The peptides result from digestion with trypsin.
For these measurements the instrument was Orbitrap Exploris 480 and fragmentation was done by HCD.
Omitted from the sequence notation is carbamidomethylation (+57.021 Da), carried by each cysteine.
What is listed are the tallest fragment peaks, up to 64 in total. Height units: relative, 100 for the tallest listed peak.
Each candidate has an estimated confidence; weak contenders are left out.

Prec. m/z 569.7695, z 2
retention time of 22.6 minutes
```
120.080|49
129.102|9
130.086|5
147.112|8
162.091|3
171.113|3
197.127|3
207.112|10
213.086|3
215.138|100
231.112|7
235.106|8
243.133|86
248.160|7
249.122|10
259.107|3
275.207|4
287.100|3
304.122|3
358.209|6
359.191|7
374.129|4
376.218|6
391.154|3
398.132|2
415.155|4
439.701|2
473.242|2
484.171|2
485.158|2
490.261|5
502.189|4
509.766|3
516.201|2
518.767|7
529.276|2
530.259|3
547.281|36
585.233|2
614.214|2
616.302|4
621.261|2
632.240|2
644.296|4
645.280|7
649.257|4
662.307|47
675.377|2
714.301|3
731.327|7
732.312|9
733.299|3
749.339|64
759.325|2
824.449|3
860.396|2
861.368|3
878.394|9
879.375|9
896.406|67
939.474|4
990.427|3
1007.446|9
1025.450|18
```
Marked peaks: 120.080 immonium F, 129.102 y1-H2O, 130.086 y1-NH3, 147.112 y1, 207.112 int(FS-CO), 215.138 a2, 235.106 int(FS), 243.133 b2, 248.160 y2, 287.100 int(N(deam)GN), 358.209 y3-H2O, 359.191 y3-NH3, 374.129 int(SN(deam)GN), 376.218 y3, 415.155 int(N(deam)GNQ), 439.701 y8-H2O 2+, 490.261 y4, 529.276 y5-H2O, 530.259 y5-NH3, 547.281 y5, 644.296 y6-H2O, 645.280 y6-NH3, 662.307 y6, 731.327 y7-H2O, 732.312 y7-NH3, 749.339 y7, 878.394 y8-H2O, 879.375 y8-NH3, 896.406 y8, 1007.446 y9-H2O, 1025.450 y9
Proposed sequence: IEFSN(deam)GNQTK
ID confidence: 0.99
Elemental formula: C48H75N13O19
Theoretical neutral mass: 1137.5302 Da
Cleavages seen: 9 of 9
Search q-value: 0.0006
Observed mass: 1137.524 Da
Order not shown by the fragments: none